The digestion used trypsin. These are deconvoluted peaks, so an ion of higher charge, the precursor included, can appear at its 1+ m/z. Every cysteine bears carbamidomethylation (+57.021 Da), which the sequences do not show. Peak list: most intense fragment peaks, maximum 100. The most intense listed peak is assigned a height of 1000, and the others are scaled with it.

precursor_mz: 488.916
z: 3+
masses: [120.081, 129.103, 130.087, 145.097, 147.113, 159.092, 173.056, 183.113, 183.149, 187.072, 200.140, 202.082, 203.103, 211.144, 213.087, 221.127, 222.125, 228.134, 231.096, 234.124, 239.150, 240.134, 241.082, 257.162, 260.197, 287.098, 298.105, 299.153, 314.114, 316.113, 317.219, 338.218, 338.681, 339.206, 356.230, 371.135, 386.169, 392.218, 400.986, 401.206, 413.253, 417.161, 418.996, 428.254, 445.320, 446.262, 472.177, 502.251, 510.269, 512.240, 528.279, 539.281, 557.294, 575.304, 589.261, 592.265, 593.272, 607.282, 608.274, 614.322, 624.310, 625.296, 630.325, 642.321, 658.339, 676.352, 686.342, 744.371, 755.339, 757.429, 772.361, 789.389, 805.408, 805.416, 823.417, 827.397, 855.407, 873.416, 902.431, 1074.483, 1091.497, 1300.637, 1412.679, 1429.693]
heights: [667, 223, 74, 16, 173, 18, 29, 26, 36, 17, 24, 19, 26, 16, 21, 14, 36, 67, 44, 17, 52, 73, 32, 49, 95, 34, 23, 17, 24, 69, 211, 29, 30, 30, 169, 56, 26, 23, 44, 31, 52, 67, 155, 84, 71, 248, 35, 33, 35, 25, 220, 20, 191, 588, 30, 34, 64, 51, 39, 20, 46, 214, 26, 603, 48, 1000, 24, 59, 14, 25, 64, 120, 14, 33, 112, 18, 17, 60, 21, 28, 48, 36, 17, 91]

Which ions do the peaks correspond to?
- 147.11: y1
- 260.20: y2
- 317.22: y3
- 446.26: y4
- 575.30: y5
- 676.35: y6
- 338.68: y6++
- 823.42: y7
- 257.16: b2
- 356.23: b3
- 413.25: b4
- 528.28: b5
- 642.32: b6
- 789.39: b7
- 129.10: y1-H2O
- 130.09: y1-NH3
- 428.25: y4-H2O
- 557.29: y5-H2O
- 658.34: y6-H2O
- 805.41: y7-H2O
- 1091.50: y10-H2O
- 239.15: b2-H2O
- 240.13: b2-NH3
- 120.08: b2-H2O++
- 338.22: b3-H2O
- 339.21: b3-NH3
- 510.27: b5-H2O
- 624.31: b6-H2O
- 625.30: b6-NH3
- 772.36: b7-NH3
- 873.42: b8-NH3
- 614.32: a6
- 173.06: int GD
- 187.07: int EG
- 200.14: int QV-CO
- 203.10: int TE-CO
- 213.09: int TE-H2O
- 228.13: int QV
- 231.10: int TE
- 287.10: int GDN
- 298.11: int EEG-H2O
- 316.11: int EEG
- 386.17: int VGDN
- 417.16: int TEEG

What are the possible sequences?
KQVGDNFTEEGLK
Chance of being right: 99%
Competing matches: none

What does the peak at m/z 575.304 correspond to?
The peak at m/z 575.304 belongs to y5, i.e. the last 5 residues (EEGLK), charge 1+.

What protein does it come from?
Citrate synthase (LOC118262833, A0A2H1VNY9, Spodoptera frugiperda), residues 319 to 331 (not unique: other genes encoding it, 1).

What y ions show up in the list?
y1, y2, y3, y4, y5, y6 and y7.